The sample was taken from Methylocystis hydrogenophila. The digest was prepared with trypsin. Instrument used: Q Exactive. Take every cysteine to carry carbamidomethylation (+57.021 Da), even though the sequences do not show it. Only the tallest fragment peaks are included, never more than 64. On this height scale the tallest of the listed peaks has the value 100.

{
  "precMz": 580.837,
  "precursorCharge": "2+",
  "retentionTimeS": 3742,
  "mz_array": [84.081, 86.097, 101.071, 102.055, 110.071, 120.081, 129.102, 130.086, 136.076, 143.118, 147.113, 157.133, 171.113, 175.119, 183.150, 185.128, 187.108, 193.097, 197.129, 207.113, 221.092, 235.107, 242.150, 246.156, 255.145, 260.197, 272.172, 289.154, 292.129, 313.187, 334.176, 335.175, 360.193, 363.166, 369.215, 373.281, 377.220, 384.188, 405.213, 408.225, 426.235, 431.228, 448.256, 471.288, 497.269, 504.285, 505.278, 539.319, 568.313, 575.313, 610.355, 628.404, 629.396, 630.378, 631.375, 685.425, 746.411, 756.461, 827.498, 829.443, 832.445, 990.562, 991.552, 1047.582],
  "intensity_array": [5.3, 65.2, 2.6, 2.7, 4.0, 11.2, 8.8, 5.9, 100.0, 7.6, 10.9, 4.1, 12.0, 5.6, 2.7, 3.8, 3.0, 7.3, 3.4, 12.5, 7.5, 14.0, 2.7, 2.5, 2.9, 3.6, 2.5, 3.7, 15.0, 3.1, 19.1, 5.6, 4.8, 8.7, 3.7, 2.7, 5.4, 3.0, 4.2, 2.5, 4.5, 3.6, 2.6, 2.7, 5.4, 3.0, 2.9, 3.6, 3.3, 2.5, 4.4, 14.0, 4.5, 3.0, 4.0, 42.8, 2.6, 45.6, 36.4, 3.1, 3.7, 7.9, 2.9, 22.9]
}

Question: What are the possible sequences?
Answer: IGYAAGPSALIK (0.99)

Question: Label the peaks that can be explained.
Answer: K-NH3 immonium (84.081), L/I immonium (86.097), y1-H2O (129.102), y1-NH3 (130.086), Y immonium (136.076), a2 (143.118), y1 (147.113), internal-AL-CO (157.133), b2 (171.113), internal-AL (185.128), internal-GY-CO (193.097), internal-YA-CO (207.113), internal-GY (221.092), internal-YA (235.107), y2 (260.197), internal-GYA (292.129), b3 (334.176), internal-GYAA (363.166), internal-PSAL (369.215), y3 (373.281), a4 (377.220), b4 (405.213), y6 (628.404), y7 (685.425), y8 (756.461), y9 (827.498), y10 (990.562), y11 (1047.582)